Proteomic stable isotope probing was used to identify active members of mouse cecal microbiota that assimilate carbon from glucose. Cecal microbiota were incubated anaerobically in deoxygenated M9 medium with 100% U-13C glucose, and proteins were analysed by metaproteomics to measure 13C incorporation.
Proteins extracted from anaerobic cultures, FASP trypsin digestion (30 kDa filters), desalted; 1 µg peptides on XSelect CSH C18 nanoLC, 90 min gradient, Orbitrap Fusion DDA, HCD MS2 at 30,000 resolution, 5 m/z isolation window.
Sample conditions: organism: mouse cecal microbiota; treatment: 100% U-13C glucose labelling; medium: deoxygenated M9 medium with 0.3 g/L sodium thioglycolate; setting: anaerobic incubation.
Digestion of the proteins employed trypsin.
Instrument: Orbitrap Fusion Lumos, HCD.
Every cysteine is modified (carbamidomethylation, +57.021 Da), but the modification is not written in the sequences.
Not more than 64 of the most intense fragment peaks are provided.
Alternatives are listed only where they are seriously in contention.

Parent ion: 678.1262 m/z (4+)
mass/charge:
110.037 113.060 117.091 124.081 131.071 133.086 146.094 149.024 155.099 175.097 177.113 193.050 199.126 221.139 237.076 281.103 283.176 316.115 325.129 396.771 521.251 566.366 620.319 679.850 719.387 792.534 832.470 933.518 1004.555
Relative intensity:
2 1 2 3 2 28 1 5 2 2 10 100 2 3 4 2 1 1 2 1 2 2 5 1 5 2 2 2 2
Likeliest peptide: AGKPLVIIAEDVEGEALATLVVNTMR
How sure: 90%
Elemental formula: C119H205N31O38S
Intensity explained: 12%
Bonds covered: 8 of 25
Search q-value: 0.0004
Precursor neutral mass: 2708.476 Da
Labelled peaks: 396.771 b(8)²⁺, 521.251 y(4), 566.366 b(6), 620.319 y(5), 719.387 y(6), 792.534 b(8), 832.470 y(7), 933.518 y(8), 1004.555 y(9)